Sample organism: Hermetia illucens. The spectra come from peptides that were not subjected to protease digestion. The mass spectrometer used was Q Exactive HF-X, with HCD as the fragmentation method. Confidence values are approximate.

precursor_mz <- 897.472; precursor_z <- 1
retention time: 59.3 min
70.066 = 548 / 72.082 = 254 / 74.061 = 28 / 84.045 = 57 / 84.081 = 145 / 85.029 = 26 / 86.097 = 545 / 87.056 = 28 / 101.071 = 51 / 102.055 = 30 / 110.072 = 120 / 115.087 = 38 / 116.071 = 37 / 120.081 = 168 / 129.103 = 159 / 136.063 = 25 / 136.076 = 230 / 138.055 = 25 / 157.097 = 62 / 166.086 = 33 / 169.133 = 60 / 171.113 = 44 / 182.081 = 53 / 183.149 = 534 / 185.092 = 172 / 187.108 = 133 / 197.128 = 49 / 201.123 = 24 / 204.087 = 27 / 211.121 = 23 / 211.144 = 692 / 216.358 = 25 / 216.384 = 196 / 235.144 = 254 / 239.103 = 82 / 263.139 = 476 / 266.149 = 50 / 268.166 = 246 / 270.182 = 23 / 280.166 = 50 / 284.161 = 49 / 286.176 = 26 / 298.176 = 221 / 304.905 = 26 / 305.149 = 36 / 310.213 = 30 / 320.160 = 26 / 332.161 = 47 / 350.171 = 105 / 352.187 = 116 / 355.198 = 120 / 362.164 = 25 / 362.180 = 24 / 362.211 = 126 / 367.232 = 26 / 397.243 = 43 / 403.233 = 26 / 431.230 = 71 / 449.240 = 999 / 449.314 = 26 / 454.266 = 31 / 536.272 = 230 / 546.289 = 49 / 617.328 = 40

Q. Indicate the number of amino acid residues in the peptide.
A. The peptide has 8 residues.

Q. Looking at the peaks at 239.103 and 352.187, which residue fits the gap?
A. The interval measures 113.084 and matches leucine or isoleucine (L/I), residue mass 113.084.

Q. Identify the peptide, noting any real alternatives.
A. VYVSPLGY [confident]

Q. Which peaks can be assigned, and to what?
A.
- 70.066: imm. P
- 72.082: imm. V
- 86.097: imm. L/I
- 136.076: imm. Y
- 157.097: internal SP-CO
- 171.113: internal LG
- 182.081: y1
- 183.149: internal PL-CO
- 185.092: internal SP
- 187.108: internal VS
- 211.144: internal PL
- 235.144: a2
- 239.103: y2
- 263.139: b2
- 266.149: internal VSP-H2O
- 268.166: internal PLG
- 280.166: internal SPL-H2O
- 284.161: internal VSP
- 298.176: internal SPL
- 332.161: internal YVS-H2O
- 350.171: internal YVS
- 352.187: y3
- 355.198: internal SPLG
- 362.211: b3
- 397.243: internal VSPL
- 431.230: b4-H2O
- 449.240: b4
- 536.272: y5
- 546.289: b5
- 617.328: y6-H2O

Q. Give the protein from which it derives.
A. Uncharacterized protein (HERILL_LOCUS4050, A0A7R8UHV2), residues 17 to 24.

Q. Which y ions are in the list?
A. y1, y2, y3 and y5.